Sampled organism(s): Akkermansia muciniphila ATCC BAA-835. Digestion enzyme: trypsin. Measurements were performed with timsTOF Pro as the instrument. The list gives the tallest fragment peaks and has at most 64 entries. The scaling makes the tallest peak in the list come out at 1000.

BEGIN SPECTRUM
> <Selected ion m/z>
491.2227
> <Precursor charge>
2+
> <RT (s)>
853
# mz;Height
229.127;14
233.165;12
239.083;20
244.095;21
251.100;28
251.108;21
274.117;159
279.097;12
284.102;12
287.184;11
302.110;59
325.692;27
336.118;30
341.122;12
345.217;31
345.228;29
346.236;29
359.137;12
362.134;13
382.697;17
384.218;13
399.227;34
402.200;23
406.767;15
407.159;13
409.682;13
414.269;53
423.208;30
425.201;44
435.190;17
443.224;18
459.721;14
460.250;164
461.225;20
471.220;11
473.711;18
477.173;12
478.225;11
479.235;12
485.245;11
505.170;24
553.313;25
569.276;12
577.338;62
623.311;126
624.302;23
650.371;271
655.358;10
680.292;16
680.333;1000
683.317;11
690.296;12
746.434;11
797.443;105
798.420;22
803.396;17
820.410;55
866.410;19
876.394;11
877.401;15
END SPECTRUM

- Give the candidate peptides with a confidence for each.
  DWGYDVAR, probability 99%

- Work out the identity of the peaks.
  229.127 y_2-NH3, 251.100 YD-CO internal, 274.117 a_2, 279.097 YD internal, 284.102 b_2-H2O, 302.110 b_2, 336.118 GYD internal, 341.122 b_3-H2O, 359.137 b_3, 425.201 y_7-NH3++, 443.224 y_4-NH3, 460.250 y_4, 623.311 y_5, 680.333 y_6, 866.410 y_7

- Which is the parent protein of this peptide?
  Isocitrate dehydrogenase [NADP] (Amuc_1880, B2UN83), residues 244 to 251.

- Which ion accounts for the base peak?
  The peak at m/z 680.333 is the ion y_6, which here means the last 6 residues (GYDVAR), charge 1+.

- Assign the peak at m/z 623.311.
  Peak at m/z 623.311, assigned y_5: the last 5 residues (YDVAR), charge 1+.

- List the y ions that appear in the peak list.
  y4, y5, y6 and y7.